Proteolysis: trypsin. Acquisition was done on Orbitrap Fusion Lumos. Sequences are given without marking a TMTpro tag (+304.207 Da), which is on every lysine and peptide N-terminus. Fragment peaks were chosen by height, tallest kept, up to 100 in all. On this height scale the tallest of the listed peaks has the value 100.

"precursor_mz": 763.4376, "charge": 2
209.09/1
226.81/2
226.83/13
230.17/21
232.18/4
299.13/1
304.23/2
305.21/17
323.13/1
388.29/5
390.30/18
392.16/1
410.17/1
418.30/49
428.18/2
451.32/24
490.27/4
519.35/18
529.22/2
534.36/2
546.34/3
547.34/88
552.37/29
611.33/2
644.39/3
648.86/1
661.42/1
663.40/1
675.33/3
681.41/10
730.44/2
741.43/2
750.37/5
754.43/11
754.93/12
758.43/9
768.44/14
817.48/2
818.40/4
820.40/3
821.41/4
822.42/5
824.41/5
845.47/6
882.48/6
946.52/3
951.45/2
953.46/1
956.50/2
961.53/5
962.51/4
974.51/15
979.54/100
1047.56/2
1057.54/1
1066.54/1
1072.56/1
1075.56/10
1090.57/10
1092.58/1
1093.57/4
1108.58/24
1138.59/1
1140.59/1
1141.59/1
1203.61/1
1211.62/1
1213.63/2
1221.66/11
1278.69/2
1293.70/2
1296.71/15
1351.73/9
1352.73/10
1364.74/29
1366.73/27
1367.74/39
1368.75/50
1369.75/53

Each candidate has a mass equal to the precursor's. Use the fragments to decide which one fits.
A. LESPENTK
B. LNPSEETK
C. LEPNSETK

Candidate C. Matched b and y ion counts: 9 for A, 8 for B and 15 for C.

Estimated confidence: 99%
Peak labels:
PNS internal 299.13
tag ion 305.21
a1 390.30
b1 418.30
EPNS internal 428.18
y1 451.32
y6²⁺ 490.27
a2 519.35
PNSET internal 529.22
y2-H2O 534.36
b2 547.34
y2 552.37
b3 644.39
y3-H2O 663.40
y3 681.41
a4 730.44
precursor-H2O²⁺ 754.43
precursor-NH3²⁺ 754.93
b4 758.43
y4 768.44
a5 817.48
b5 845.47
y5 882.48
a6 946.52
b6-H2O 956.50
y6-H2O 961.53
y6-NH3 962.51
b6 974.51
y6 979.54
a7 1047.56
b7-H2O 1057.54
b7 1075.56
y7-H2O 1090.57
y7 1108.58